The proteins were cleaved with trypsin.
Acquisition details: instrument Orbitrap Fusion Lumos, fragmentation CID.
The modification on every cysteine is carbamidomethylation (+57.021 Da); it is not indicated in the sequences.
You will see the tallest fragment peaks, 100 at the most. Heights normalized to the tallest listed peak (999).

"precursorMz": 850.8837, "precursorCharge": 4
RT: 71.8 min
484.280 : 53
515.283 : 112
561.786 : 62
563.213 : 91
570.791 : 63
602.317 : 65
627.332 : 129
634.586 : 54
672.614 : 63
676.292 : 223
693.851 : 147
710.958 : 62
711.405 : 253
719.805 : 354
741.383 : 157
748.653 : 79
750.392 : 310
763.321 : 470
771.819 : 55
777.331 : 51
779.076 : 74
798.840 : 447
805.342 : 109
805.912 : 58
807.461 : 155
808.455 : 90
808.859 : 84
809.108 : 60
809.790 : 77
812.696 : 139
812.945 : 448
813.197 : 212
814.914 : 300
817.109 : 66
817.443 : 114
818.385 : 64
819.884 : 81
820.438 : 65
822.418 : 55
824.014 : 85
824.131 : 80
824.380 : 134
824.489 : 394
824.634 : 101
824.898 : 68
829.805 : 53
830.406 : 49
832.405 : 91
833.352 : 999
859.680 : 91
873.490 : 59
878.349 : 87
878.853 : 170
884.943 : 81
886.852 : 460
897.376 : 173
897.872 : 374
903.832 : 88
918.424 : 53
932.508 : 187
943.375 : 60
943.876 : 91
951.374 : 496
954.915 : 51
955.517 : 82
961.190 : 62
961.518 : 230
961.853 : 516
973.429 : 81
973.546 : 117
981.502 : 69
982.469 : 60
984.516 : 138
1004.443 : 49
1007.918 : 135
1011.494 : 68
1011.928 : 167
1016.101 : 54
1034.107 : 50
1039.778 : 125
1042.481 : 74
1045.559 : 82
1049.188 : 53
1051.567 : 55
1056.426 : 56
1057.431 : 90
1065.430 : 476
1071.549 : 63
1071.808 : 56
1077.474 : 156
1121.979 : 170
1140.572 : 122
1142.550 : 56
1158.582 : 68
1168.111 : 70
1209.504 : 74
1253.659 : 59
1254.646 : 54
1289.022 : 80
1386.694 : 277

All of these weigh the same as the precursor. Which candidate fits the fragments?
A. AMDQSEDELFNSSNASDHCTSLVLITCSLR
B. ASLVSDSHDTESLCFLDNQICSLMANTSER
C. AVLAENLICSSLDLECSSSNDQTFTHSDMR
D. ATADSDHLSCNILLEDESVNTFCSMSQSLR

C.

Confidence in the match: 99%
Fragment annotation:
m/z 676.292: y11^2
m/z 719.805: y12^2
m/z 763.321: y13^2
m/z 886.852: y15^2
m/z 951.374: y16^2
m/z 634.586: y16^3
m/z 1007.918: y17^2
m/z 1065.430: y18^2
m/z 1121.979: y19^2
m/z 777.331: y20^3
m/z 1289.022: y22^2
m/z 859.680: y22^3
m/z 897.376: y23^3
m/z 1016.101: y26^3
m/z 1039.778: y27^3
m/z 1077.474: y28^3
m/z 484.280: b5
m/z 711.405: b7
m/z 824.489: b8
m/z 984.516: b9
m/z 1071.549: b10
m/z 1158.582: b11
m/z 1386.694: b13
m/z 1056.426: y18-H2O^2
m/z 807.461: b8-NH3
m/z 1140.572: b11-H2O
m/z 1253.659: b12-H2O
m/z 1254.646: b12-NH3